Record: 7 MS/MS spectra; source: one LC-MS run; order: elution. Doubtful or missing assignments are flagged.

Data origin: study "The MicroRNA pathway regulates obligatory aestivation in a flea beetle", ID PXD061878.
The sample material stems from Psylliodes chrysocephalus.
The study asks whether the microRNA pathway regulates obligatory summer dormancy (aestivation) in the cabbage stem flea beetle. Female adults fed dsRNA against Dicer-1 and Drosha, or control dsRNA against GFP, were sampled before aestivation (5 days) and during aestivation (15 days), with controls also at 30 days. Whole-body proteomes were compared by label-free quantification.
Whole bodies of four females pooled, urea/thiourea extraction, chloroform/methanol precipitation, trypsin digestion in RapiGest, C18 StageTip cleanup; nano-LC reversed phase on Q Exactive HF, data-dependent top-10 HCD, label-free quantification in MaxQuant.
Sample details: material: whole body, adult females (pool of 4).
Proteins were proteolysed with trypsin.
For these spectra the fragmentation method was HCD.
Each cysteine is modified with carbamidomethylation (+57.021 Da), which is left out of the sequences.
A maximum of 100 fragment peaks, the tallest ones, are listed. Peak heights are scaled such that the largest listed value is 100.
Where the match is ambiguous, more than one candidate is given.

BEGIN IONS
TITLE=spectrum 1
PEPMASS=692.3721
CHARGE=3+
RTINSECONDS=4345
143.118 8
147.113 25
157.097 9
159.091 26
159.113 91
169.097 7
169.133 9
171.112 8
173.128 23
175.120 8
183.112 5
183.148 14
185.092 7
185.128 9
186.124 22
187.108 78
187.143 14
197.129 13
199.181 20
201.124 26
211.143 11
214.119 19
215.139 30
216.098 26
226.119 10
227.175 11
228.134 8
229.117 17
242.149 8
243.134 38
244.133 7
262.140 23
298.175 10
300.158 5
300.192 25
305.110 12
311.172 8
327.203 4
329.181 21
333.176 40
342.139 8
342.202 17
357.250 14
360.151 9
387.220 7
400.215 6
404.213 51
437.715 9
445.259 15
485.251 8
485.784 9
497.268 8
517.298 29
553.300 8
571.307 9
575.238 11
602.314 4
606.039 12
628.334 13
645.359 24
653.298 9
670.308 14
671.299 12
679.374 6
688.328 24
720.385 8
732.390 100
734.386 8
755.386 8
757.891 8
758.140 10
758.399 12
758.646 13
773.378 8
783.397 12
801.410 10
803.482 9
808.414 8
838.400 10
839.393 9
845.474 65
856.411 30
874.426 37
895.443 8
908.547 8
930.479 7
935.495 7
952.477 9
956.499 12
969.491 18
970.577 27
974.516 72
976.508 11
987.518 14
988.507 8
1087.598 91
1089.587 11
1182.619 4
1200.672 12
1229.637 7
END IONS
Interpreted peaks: 147.113: y1 +K, 262.140: y2 +D, 333.176: y3 +A, 404.213: y4 +A, 517.298: y5 +I, 645.359: y6 +Q, 732.390: y7 +S, 845.474: y8 +L, 974.516: y9 +E, 1087.598: y10 +L, 1200.672: y11 +I, 187.108: b2 +SV, 300.192: b3 +L, 387.220: b4 +S, 602.314: b6 +QS, 773.378: b8 +GN, 874.426: b9 +T, 987.518: b10 +I, 1229.637: b12 +LE, 628.334: y6-17, 956.499: y9-18, 935.495: y18-18^2+, 169.097: b2-18, 497.268: b5-18, 856.411: b9-18, 969.491: b10-18, 159.113: a2, 173.128: internal LS-28, 183.112: internal LS-18, 185.128: internal IA, 187.143: internal TI-28, 197.129: internal TI-18, 199.181: internal IL-28, 201.124: internal LS, 215.139: internal TI, 216.098: internal SQ, 227.175: internal IL, 242.149: internal QI, 243.134: internal LE, 311.172: internal LSQ-18, 329.181: internal LSQ, 360.151: internal SQSG
Possible peptides:
1. SVLSQSGNTILELSQIAADK picked at isotope +1 (confidence 0.99)
Monoisotopic mass: 2073.0954 Da
Backbone bonds with an ion: 16 of 19
Observed mass: 2074.094 Da (M+1 peak)

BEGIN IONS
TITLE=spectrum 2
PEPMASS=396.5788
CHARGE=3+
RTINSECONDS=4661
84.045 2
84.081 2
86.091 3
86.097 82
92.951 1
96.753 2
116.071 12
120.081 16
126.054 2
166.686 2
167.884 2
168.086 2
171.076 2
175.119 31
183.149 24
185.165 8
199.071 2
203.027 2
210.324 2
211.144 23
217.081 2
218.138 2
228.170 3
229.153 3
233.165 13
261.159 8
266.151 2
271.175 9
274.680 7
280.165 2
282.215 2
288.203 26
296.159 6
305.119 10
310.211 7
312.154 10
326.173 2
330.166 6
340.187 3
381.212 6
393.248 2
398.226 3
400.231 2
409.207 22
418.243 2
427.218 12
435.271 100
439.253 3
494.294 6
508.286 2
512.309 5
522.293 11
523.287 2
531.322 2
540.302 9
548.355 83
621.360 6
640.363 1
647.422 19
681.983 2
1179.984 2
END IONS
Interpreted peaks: 175.119: y1 +R, 288.203: y2 +L, 435.271: y3 +F, 218.138: y3^2+, 548.355: y4 +I, 274.680: y4^2+, 647.422: y5 +V, 217.081: b2 +ES, 330.166: b3 +L, 427.218: b4 +P, 540.302: b5 +L, 271.175: y2-17, 418.243: y3-17, 199.071: b2-18, 312.154: b3-18, 409.207: b4-18, 522.293: b5-18, 621.360: b6-18, 512.309: a5, 183.149: internal LP-28, 211.144: internal LP, 233.165: internal IF-28, 261.159: internal IF, 310.211: internal PLV, 84.045: Imm-E-18, 86.097: Imm-L/I, 120.081: Imm-F
Possible peptides:
1. ESLPLVIFLR picked at isotope +1 (confidence 0.99)
Monoisotopic mass: 1185.7121 Da
Backbone bonds with an ion: 8 of 9
Observed mass: 1186.715 Da (M+1 peak)

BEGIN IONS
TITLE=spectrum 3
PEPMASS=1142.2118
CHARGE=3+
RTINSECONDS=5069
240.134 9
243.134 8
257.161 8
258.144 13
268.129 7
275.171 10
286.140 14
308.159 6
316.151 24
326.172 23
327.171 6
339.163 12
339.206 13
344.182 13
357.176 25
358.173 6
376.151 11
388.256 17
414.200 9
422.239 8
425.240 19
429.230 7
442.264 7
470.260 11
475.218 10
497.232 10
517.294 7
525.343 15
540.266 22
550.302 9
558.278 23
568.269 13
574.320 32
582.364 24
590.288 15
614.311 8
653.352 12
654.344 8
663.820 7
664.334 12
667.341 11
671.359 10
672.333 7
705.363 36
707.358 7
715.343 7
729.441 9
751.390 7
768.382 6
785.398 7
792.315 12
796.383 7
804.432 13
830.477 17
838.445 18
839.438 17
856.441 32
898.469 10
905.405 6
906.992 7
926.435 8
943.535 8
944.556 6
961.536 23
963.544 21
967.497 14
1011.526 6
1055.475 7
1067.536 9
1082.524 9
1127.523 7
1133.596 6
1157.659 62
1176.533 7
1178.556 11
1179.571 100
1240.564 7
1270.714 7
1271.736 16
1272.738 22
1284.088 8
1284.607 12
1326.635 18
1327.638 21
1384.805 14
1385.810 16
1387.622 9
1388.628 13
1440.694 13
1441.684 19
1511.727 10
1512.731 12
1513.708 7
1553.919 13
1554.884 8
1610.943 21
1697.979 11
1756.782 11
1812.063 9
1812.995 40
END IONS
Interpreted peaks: 275.171: y2 +QK, 388.256: y3 +I, 517.294: y4 +E, 574.320: y5 +G, 705.363: y6 +M, 804.432: y7 +V, 967.497: y8 +Y, 1082.524: y9 +D, 1179.571: y10 +P, 590.288: y10^2+, 1326.635: y11 +F, 663.820: y11^2+, 1440.694: y12 +N, 1511.727: y13 +A, 1178.556: y20^2+, 1284.088: y22^2+ +PN, 243.134: b2 +EI, 344.182: b3 +T, 558.278: b5 +VD, 671.359: b6 +I, 785.398: b7 +N, 856.441: b8 +A, 1067.536: b10 +PN, 257.161: y2-18, 258.144: y2-17, 326.172: b3-18, 425.240: b4-18, 540.266: b5-18, 653.352: b6-18, 768.382: b7-17, 838.445: b8-18, 316.151: internal TVD, 339.206: internal PIQ, 357.176: internal IQN(+0.98), 376.151: internal PDY, 414.200: internal DINA, 422.239: internal PNPI, 475.218: internal PDYV, 550.302: internal PNPIQ, 1327.638: y11 iso1, 1512.731: y13 iso1
Possible peptides:
1. EITVDINAPNPIQN(+0.98)FDEANFPDYVMGEIQK picked at isotope +2 (confidence 0.50)
2. EITVDINAPNPIQNFDEAN(+0.98)FPDYVMGEIQK picked at isotope +2 (confidence 0.20)
3. EITVDINAPNPIQ(+0.98)NFDEANFPDYVMGEIQK picked at isotope +2 (confidence 0.15)
Observed mass: 3423.614 Da (M+2 peak)

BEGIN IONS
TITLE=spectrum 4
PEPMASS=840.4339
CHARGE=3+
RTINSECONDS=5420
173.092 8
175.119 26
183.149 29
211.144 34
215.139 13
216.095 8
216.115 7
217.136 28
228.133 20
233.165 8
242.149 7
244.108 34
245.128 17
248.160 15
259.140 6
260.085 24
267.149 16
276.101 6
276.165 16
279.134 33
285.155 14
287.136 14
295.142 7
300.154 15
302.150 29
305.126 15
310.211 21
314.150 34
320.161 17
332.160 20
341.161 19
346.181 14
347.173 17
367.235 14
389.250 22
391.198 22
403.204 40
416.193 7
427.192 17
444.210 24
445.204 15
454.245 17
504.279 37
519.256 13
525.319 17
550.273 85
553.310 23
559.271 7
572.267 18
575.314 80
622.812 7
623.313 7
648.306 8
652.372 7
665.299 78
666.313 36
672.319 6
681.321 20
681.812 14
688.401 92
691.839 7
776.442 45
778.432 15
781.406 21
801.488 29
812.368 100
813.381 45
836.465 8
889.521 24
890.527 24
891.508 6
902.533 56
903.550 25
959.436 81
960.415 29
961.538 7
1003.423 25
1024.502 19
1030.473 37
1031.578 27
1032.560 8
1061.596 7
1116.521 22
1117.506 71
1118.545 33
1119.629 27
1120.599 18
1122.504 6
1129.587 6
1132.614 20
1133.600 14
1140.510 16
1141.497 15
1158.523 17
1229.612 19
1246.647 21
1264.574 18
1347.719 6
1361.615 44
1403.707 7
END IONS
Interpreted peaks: 175.119: y1 +R, 276.165: y2 +T, 389.250: y3 +I, 504.279: y4 +D, 575.314: y5 +A, 688.401: y6 +L, 801.488: y7 +L, 902.533: y8 +T, 1031.578: y9 +E, 1132.614: y10 +T, 1246.647: y11 +N, 1347.719: y12 +T, 244.108: b2 +GW, 341.161: b3 +P, 454.245: b4 +I, 553.310: b5 +V, 1024.502: b10, 259.140: y2-17, 1129.587: y21-17^2+, 216.115: a2, 525.319: a5, 300.154: internal GLE, 310.211: internal PIV, 367.235: internal PIVG
Possible peptides:
1. GWPIVGN(+0.98)GLEFTNTETLLADITR picked at isotope +1 (confidence 0.85)
Monoisotopic mass: 2517.2751 Da
Backbone bonds with an ion: 17 of 22
Observed mass: 2518.280 Da (M+1 peak)

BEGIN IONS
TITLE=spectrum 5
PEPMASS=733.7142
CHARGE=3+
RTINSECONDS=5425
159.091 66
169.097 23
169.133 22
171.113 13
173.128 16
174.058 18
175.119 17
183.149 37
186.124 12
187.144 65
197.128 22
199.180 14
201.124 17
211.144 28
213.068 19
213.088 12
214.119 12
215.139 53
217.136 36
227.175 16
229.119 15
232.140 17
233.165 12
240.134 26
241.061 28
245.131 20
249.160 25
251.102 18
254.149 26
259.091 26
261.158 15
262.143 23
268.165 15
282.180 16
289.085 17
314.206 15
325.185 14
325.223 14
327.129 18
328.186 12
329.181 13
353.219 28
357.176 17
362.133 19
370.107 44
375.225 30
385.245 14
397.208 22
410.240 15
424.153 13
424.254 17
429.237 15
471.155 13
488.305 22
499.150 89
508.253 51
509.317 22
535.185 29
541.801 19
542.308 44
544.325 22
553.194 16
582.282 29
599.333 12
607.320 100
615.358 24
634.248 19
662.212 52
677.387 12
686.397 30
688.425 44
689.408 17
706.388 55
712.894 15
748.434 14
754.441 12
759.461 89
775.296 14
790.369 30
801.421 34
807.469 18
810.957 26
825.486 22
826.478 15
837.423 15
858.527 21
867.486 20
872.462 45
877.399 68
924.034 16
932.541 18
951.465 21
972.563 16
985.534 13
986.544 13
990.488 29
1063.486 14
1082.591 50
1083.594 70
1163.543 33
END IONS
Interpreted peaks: 262.143: y2 +DK, 375.225: y3 +L, 488.305: y4 +L, 688.425: y6 +SL, 759.461: y7 +A, 858.527: y8 +V, 972.563: y9 +N, 215.139: b2 +TL, 314.206: b3 +V, 429.237: b4 +D, 542.308: b5 +L, 1063.486: b10, 197.128: b2-18, 187.144: a2
Possible peptides:
1. TLVDLFDGSDYNVASLLLDK picked at isotope +1 (confidence 0.99)
Monoisotopic mass: 2197.1154 Da
Backbone bonds with an ion: 12 of 19
Observed mass: 2198.121 Da (M+1 peak)

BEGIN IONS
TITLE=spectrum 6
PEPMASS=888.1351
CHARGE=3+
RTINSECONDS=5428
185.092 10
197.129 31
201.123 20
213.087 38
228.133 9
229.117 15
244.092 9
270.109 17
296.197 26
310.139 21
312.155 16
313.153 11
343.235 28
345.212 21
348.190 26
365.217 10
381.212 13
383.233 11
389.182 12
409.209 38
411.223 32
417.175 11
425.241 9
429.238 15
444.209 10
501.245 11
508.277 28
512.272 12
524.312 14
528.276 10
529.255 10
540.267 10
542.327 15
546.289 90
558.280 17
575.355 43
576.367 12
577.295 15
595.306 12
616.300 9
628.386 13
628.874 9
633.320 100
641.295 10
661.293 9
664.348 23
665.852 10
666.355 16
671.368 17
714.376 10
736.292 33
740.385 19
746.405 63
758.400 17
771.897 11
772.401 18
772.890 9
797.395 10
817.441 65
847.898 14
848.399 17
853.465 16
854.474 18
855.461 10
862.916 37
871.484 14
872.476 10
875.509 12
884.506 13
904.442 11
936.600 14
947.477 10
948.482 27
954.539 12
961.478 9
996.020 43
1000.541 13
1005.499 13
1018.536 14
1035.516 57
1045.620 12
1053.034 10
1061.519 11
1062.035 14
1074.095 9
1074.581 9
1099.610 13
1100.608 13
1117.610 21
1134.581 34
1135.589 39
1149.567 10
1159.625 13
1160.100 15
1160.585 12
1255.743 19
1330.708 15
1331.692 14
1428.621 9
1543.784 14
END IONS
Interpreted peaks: 348.190: y3 +NSK, 546.289: y5 +PT, 633.320: y6 +S, 746.405: y7 +I, 817.441: y8 +A, 948.482: y9 +M, 1035.516: y10 +S, 1134.581: y11 +V, 1330.708: y13 +PV, 665.852: y13^2+, 771.897: y15^2+ +PD, 229.117: b2 +LD, 429.238: b4 +LS, 542.327: b5 +L, 671.368: b6 +E, 758.400: b7 +S, 871.484: b8 +I, 1018.536: b9 +F, 1117.610: b10 +V, 528.276: y5-18, 529.255: y5-17, 616.300: y6-17, 714.376: y14-18^2+, 411.223: b4-18, 524.312: b5-18, 740.385: b7-18, 853.465: b8-18, 1000.541: b9-18, 1099.610: b10-18, 201.123: a2, 185.092: internal SP, 197.129: internal VP, 213.087: internal PD, 296.197: internal PVV, 310.139: internal PDP, 312.155: internal VPD, 313.153: internal PTN, 409.209: internal VPDP, 508.277: internal PDPVV, 595.306: internal PDPVVS, 666.355: y13^2+ iso1, 772.401: y15^2+ iso1, 854.474: b8-18 iso1, 1100.608: b10-18 iso1, 1135.589: y11 iso1
Possible peptides:
1. LDLSLESIFVPDPVVSMAISPTNSK picked at isotope +3 (confidence 0.99)
Monoisotopic mass: 2658.3826 Da
Backbone bonds with an ion: 17 of 24
Observed mass: 2661.383 Da (M+3 peak)

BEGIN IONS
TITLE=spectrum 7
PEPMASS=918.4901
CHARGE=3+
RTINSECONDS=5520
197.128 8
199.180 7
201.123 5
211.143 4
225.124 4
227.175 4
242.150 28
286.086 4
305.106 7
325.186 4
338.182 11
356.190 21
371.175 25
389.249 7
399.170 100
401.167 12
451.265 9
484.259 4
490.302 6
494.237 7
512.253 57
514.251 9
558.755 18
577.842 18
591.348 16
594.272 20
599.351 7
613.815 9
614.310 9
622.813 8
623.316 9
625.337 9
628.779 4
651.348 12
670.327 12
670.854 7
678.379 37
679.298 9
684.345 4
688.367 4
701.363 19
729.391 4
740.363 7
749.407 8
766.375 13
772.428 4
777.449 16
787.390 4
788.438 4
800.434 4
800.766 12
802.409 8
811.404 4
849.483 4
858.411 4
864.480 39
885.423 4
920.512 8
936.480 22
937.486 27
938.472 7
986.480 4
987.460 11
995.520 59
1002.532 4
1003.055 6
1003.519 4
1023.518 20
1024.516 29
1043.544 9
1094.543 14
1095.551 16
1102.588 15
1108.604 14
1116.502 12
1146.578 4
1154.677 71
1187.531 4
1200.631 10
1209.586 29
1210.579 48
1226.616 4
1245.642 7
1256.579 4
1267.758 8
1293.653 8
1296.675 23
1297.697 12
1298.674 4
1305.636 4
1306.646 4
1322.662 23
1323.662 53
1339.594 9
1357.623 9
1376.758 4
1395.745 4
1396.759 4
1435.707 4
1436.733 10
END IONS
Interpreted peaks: 389.249: y3 +TLR, 490.302: y4 +T, 591.348: y5 +T, 678.379: y6 +S, 777.449: y7 +V, 864.480: y8 +S, 995.520: y9 +M, 1108.604: y10 +I, 1296.675: y12 +ST, 1395.745: y13 +V, 242.150: b2 +IQ, 356.190: b3 +N, 701.363: b6 +PTF, 802.409: b7 +T, 1043.544: b9 +QI, 225.124: b2-17, 338.182: b3-18, 684.345: b6-17, 1226.616: b11-18, 688.367: internal PTFTQI, 1396.759: y13 iso1
Possible peptides:
1. IQNPTFTQINSLVSTIMSVSTTTLR picked at isotope +1 (confidence 0.99)
Monoisotopic mass: 2751.4477 Da
Backbone bonds with an ion: 15 of 24
Observed mass: 2752.448 Da (M+1 peak)